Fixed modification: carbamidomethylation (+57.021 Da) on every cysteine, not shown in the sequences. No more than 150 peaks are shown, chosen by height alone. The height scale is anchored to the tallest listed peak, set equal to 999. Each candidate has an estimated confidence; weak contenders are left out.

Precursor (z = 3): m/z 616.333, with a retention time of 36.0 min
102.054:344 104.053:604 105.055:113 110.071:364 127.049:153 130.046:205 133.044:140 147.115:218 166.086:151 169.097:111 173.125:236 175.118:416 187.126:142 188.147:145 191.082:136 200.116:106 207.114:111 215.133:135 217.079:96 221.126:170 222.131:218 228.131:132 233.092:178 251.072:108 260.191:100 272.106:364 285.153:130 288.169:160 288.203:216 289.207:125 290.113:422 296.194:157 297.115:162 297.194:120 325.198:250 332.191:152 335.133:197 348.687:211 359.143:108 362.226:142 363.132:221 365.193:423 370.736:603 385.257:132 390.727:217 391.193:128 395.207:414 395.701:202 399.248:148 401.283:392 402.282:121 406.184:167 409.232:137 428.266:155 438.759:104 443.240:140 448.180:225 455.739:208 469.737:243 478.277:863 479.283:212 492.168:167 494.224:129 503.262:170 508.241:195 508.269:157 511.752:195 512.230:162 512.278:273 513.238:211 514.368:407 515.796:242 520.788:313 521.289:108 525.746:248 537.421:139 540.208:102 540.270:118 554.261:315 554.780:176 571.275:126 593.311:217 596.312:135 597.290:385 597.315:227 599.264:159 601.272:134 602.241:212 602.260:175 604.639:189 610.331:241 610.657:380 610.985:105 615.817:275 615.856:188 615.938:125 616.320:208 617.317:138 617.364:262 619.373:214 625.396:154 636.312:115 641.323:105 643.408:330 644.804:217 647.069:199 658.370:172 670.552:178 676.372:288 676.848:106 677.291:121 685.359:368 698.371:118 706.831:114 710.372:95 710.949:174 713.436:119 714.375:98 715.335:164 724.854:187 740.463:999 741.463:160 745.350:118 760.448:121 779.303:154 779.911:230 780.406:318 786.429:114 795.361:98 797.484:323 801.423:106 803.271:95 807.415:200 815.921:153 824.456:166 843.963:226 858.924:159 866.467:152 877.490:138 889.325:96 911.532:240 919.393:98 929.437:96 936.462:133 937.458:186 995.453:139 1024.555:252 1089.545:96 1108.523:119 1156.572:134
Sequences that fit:
#1 NLHIPTMENGPELILR	almost certain, 99%
PTMs: none
Theoretical neutral mass: 1845.9771 Da
Intensity explained: 41%
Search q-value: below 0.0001
Protein match: Branched-chain-amino-acid aminotransferase, mitochondrial (BCAT2, O15382)
Position in protein: 356-371
Order not shown by the fragments: N1-L2
Annotated peaks: 102.054 (immonium E) | 104.053 (immonium M) | 105.055 (immonium M M+1) | 110.071 (immonium H) | 175.118 (y1) | 228.131 (b2) | 288.169 (b5 2+) | 288.203 (y2) | 362.226 (y6-NH3 2+) | 365.193 (b3) | 370.736 (y6 2+) | 390.727 (y7-NH3 2+) | 395.207 (b7-H2O 2+) | 395.701 (b7-NH3 2+) | 399.248 (y7 2+) | 401.283 (y3) | 478.277 (b4) | 479.283 (b4 M+1) | 512.278 (y9-NH3 2+) | 514.368 (y4) | 520.788 (y9 2+) | 521.289 (y9 2+ M+1) | 525.746 (b9 2+) | 554.261 (b10 2+) | 610.331 (precursor-H2O 3+) | 610.657 (precursor-NH3 3+) | 625.396 (y5-H2O) | 643.408 (y5) | 658.370 (b6-H2O) | 676.372 (b6) | 676.848 (y12-NH3 2+) | 685.359 (y12 2+) | 715.335 (b13-NH3 2+) | 740.463 (y6) | 741.463 (y6 M+1) | 780.406 (b14 2+) | 797.484 (y7) | 801.423 (y14-H2O 2+) | 807.415 (b7) | 911.532 (y8) | 936.462 (b8)

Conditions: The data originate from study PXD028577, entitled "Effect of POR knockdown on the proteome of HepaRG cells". Organism of origin: Homo sapiens. Conditions of this sample: strain: HepaRG; material: differentiated HepaRG cells; genotype: vector control. Protease: trypsin. Tandem mass spectra were obtained on 6550 iFunnel Q-TOF LC/MS.